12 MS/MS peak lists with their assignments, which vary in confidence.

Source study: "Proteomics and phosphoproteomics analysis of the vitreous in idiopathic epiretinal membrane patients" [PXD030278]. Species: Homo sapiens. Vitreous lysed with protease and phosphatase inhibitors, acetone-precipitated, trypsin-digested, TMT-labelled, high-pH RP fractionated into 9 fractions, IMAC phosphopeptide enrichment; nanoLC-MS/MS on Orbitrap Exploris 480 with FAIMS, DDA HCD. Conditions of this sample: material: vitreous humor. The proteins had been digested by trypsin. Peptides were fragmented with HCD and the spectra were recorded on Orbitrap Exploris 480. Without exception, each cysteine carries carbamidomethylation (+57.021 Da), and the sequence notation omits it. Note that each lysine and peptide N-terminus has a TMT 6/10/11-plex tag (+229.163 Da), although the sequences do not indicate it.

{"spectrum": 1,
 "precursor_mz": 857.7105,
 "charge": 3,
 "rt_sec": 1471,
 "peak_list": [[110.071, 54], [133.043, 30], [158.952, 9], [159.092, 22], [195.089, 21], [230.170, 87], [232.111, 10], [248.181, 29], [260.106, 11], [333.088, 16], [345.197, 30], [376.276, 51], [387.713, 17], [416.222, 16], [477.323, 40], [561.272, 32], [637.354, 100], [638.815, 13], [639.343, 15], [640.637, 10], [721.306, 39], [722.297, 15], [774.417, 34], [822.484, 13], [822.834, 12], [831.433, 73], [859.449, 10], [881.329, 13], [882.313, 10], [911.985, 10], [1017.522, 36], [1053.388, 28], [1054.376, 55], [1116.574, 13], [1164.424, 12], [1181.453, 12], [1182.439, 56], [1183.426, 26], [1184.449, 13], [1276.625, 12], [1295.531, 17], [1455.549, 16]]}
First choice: DSECCGDQ[Deamidated]LCVWGHCTK
Assignment confidence: good, 95%
Also possible: none found
Assignments:
ion	m/z
y3	637.354
whole tag	230.170
y5	831.433
b8	1182.439
imm H	110.071
y1	376.276
y2	477.323
b4	721.306
y6	1017.522
y4	774.417
b3	561.272
b1	345.197
imm C(cam)	133.043
b7	1053.388
imm W	159.092
internal-GH	195.089
b9	1295.531
y4++	387.713
y5++	416.222
b10	1455.549
internal-CGD	333.088
y8++	638.815
y7	1116.574
b5	881.329
b8-H2O	1164.424
y8	1276.625
internal-CV	260.106
internal-CV-CO	232.111

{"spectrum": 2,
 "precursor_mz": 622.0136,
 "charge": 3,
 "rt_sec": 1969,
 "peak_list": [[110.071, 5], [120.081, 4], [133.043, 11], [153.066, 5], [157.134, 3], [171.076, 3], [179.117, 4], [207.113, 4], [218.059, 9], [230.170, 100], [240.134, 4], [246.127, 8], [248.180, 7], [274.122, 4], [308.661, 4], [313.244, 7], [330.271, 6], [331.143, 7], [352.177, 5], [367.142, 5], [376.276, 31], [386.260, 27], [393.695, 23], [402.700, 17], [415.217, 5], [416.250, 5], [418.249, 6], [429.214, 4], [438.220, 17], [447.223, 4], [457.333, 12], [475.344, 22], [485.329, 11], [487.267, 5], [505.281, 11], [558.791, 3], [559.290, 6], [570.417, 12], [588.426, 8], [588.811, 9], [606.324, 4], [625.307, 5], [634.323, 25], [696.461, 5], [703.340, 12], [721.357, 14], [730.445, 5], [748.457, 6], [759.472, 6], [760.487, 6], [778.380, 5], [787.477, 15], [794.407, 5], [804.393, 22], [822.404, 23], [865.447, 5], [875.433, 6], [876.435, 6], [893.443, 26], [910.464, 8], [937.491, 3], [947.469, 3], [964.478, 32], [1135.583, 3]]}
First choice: unidentified

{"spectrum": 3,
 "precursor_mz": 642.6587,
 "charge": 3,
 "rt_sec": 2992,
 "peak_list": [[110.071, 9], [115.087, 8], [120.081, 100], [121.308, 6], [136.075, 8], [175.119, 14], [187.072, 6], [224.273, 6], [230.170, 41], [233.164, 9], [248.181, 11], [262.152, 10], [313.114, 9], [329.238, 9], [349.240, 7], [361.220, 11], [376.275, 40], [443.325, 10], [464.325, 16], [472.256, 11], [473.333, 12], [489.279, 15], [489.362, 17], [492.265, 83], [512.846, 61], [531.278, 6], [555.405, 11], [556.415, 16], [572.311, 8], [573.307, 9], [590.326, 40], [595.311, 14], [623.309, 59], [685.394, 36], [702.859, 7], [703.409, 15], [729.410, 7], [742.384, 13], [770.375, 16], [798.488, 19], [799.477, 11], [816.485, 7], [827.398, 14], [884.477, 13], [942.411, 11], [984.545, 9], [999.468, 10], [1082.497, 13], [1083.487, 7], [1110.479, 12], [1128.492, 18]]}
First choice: no confident match

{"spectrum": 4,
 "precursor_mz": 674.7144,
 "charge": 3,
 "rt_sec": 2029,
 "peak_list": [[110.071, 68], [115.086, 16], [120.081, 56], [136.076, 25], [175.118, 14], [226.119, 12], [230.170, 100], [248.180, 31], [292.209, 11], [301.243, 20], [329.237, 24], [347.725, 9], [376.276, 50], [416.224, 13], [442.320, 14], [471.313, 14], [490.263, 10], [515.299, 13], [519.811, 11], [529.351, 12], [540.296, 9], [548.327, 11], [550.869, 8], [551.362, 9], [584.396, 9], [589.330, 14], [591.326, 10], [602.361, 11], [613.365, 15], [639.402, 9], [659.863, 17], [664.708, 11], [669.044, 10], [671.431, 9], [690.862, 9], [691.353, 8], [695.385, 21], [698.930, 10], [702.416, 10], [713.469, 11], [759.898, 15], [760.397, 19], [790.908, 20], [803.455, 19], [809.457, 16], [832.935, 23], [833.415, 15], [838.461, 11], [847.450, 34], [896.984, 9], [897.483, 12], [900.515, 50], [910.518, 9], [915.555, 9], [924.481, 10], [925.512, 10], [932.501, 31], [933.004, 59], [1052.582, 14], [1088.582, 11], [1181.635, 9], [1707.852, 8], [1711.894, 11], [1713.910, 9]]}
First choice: VLSLAQEQVGGSPEK, carrying a sodium ion in place of a proton (+21.982 Da) at an undetermined site
Assignment confidence: good, 90%
Also possible: none found
Assignments:
ion	m/z
whole tag	230.170
y1	376.276
y14++	847.450
b1	329.237
y13++	790.908
a1	301.243
y6	803.455
b2	442.320
b3	529.351
y3	602.361
y14-H2O++	838.461
b5	713.469
prec-NH3+++	669.044
y11++	690.862

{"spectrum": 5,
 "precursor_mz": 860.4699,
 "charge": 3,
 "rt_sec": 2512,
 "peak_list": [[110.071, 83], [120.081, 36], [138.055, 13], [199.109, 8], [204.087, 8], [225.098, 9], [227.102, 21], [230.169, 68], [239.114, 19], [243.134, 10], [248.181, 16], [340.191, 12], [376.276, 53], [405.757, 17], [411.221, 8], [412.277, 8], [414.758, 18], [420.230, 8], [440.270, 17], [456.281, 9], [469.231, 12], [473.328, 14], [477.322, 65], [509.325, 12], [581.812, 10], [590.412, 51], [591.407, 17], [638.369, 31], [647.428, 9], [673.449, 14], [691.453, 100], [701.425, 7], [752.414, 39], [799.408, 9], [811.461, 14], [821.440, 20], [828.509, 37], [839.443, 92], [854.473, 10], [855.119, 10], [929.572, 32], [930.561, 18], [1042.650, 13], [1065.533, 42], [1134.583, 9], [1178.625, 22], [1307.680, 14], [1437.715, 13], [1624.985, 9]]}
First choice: D[Dehydrated]IPTNSPELEETLTHTITK
Assignment confidence: good, 85%
Also possible: something else [speculative, 15%]
Assignments:
ion	m/z
y4	691.453
b6	839.443
imm H	110.071
whole tag	230.169
y2	477.322
y1	376.276
y3	590.412
b8	1065.533
b5	752.414
y5	828.509
y6	929.572
b4	638.369
b9	1178.625
internal-PE	227.102
b6-H2O	821.440
internal-TH	239.114
y5++	414.758
y5-H2O++	405.757
b2	440.270
b10	1307.680
y4-H2O	673.449
y7	1042.650
a3	509.325
internal-PELE	469.231
internal-EL	243.134
prec-H2O+++	854.473
y6-H2O++	456.281
a2	412.277
internal-PT	199.109

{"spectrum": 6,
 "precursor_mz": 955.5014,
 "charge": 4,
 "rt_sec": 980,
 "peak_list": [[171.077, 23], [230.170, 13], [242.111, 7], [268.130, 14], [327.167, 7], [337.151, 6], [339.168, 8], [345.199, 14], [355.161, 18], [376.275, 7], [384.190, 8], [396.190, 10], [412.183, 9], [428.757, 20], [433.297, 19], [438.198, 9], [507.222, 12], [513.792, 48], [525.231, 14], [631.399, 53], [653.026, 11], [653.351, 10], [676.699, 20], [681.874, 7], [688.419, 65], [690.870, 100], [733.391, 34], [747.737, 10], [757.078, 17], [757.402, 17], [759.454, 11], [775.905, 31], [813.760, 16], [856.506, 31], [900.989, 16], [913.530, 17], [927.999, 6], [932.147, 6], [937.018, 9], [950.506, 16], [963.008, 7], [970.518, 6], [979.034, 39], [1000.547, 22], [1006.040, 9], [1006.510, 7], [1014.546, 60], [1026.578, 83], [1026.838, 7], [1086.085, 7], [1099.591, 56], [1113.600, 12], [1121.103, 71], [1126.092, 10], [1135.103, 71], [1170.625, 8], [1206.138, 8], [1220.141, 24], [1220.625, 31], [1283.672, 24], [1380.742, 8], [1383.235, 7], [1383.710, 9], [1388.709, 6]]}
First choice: DGAAGVKGDRGETGAVGAP[Oxidation]GAP[Oxidation]GPP[Oxidation]GSP[Oxidation]GPAGPTGK
Assignment confidence: fair, 70%
Also possible: something else [speculative, 30%]
Assignments:
ion	m/z
y13++	690.870
y9	1026.578
b21++	1135.103
y5	688.419
b18++	1014.546
b20++	1099.591
y4	631.399
y9++	513.792
b17++	979.034
b20+++	733.391
y7	856.506
y15++	775.905
y12	1283.672
b23++	1220.141
internal-P[Oxidation]G	171.077
b18+++	676.699
y7++	428.757
y2	433.297
internal-P[Oxidation]GAP[Oxidation]	355.161
b21+++	757.078
y8	913.530
b16++	950.506
b23+++	813.760
b15++	900.989
b1	345.199
internal-P[Oxidation]GPP[Oxidation]GS	525.231
internal-P[Oxidation]GP	268.130
whole tag	230.170
y10	1113.600
y6	759.454
b17+++	653.026
internal-P[Oxidation]GPAG	396.190
b21-H2O++	1126.092
internal-P[Oxidation]GAP[Oxidation]G	412.183
b18-NH3++	1006.040
internal-P[Oxidation]GPP[Oxidation]G	438.198
y13	1380.742
y11	1170.625
internal-AP[Oxidation]GP	339.168
internal-AGPT	327.167
y1	376.275
y13-H2O++	681.874
b27-NH3++	1388.709
b17-NH3++	970.518

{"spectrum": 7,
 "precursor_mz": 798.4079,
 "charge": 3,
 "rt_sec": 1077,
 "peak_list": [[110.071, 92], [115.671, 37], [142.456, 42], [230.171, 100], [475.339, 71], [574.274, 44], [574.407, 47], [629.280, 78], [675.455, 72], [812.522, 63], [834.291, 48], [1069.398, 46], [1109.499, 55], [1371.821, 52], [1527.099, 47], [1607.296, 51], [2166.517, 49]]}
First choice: MEVCENHQHWHTVVK as its M+1 isotope
Assignment confidence: good, 90%
Also possible: none found
Assignments:
ion	m/z
whole tag	230.171
imm H	110.071
b8++	629.280
y4	675.455
y2	475.339
y5	812.522
y3	574.407

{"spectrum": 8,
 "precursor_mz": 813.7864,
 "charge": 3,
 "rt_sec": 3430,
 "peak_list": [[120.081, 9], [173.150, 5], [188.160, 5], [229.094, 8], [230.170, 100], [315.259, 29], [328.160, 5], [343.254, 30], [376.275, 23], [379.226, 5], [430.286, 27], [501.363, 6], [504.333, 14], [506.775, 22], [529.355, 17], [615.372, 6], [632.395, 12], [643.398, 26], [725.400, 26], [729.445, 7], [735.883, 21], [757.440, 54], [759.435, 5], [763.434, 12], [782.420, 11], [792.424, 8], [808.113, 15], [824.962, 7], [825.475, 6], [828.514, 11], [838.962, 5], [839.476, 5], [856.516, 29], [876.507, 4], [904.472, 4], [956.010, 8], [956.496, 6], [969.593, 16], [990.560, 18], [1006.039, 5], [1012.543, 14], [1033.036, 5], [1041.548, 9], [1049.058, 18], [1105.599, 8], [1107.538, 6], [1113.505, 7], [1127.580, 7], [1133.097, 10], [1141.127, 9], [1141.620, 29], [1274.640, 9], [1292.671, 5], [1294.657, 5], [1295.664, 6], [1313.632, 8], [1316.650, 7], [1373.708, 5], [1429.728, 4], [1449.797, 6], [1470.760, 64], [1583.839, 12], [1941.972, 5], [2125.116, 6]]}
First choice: ISVNNVLPVFDNLMQQK + a sodium ion in place of a proton (+21.982 Da) (site open)
Assignment confidence: good, 90%
Also possible: none found
Assignments:
ion	m/z
whole tag	230.170
y10	1470.760
b5	757.440
b1	343.254
b6	856.516
a1	315.259
b2	430.286
b4	643.398
y1	376.275
y10++	735.883
y6	990.560
y16++	1049.058
b3	529.355
b7	969.593
prec-NH3+++	808.113
y2	504.333
y3	632.395
y4	763.434
y11	1583.839
a6	828.514
imm F	120.081
y8	1274.640
internal-NN	229.094
y11++	792.424
y14++	956.010
a5	729.445
y7	1127.580
y3-NH3	615.372
a3	501.363
b11	1449.797
y9	1373.708
b6-NH3	839.476
internal-VNN	328.160

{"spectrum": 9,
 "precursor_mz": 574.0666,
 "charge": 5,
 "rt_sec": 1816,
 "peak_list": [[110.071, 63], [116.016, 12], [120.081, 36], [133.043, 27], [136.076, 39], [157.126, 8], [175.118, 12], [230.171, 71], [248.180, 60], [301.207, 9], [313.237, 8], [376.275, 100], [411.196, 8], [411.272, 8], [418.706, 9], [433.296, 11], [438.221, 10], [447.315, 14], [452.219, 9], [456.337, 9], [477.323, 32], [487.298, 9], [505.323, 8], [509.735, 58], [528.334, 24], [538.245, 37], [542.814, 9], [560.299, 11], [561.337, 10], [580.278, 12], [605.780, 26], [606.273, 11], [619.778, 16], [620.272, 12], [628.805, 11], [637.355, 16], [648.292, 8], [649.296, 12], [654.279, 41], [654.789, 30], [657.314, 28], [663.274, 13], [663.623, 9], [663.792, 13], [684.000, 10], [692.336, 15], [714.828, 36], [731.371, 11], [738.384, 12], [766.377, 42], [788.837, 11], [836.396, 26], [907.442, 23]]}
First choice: ATFGCHDGYSLDGPEEIECTK, carrying a sodium ion in place of a proton (+21.982 Da) at an undetermined site
Assignment confidence: good, 90%
Also possible: none found
Assignments:
ion	m/z
y1	376.275
whole tag	230.171
imm H	110.071
b7++	509.735
b5	766.377
imm Y	136.076
b8++	538.245
imm F	120.081
y10++	714.828
y2	477.323
y9++	657.314
imm C(cam)	133.043
y3	637.355
b9++	619.778
a5	738.384
y7++	580.278
y8++	628.805
b6++	452.219
b1	301.207

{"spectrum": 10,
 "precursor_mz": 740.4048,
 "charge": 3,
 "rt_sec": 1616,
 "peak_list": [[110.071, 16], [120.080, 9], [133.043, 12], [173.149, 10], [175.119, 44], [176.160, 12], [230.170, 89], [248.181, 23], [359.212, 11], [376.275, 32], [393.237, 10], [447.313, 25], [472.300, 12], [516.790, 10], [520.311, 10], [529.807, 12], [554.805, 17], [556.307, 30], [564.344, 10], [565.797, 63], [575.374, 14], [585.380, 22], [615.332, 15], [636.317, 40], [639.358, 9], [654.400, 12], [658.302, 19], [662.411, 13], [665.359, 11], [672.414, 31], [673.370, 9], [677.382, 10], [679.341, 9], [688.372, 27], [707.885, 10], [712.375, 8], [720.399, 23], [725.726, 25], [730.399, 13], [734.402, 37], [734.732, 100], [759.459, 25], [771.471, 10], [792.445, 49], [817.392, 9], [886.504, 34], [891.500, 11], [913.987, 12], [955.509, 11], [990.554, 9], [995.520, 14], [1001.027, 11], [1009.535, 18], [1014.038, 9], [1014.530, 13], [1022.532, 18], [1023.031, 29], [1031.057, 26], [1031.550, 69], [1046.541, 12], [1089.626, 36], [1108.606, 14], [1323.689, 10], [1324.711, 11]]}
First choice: YGADKDVVVLTSSQTR + a sodium ion in place of a proton (+21.982 Da) (site open)
Assignment confidence: tentative, 40%
Also possible: something else [tentative, 60%]
Assignments:
ion	m/z
prec-NH3+++	734.732
whole tag	230.170
b6++	565.797
y12++	792.445
y1	175.119
b4	636.317
prec-H2O+++	734.402
y10	1089.626
b15++	1023.031
b7++	615.332
b15-NH3++	1014.530
y15++	913.987
y8	891.500
b1	393.237
b15-H2O++	1014.038
y6	679.341
y9	990.554

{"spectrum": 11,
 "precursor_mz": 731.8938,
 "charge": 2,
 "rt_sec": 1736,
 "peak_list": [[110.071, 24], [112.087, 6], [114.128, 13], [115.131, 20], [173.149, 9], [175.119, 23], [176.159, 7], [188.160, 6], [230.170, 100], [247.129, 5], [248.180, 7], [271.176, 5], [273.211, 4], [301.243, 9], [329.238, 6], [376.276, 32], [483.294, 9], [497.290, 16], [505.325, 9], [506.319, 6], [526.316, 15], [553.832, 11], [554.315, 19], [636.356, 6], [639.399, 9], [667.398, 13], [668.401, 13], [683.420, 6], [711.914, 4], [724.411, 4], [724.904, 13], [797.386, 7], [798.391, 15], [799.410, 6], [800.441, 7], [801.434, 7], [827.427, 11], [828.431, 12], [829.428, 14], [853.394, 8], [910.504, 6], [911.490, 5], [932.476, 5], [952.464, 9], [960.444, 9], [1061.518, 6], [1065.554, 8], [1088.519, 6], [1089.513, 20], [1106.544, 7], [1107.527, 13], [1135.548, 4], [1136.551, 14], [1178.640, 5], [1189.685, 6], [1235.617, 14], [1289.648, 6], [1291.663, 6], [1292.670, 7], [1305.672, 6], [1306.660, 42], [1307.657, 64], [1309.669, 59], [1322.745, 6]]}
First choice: VD[Dehydrated]GALCMEK
Assignment confidence: speculative, 35%
Also possible: something else [fair, 65%]
Assignments:
ion	m/z
whole tag	230.170
y1	376.276
b4	554.315
a4	526.316
b5	667.398
b6	827.427
a1	301.243
a5	639.399
y3	636.356
b1	329.238

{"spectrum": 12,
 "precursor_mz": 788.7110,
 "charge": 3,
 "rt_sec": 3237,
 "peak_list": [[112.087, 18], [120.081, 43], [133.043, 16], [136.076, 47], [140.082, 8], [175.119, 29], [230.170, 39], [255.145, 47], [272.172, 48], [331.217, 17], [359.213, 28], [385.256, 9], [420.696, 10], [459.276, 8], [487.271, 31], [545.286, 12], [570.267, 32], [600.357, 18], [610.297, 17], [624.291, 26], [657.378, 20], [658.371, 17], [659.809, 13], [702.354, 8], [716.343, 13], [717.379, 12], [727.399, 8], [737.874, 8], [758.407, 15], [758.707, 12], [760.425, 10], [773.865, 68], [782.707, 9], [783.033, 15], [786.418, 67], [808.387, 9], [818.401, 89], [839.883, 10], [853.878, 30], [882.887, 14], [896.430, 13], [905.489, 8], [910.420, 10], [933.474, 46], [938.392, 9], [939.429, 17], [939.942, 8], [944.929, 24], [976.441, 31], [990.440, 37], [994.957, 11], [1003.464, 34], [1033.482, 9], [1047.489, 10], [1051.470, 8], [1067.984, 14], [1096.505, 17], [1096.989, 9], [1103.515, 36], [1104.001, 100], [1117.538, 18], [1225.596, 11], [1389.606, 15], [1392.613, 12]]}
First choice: unidentified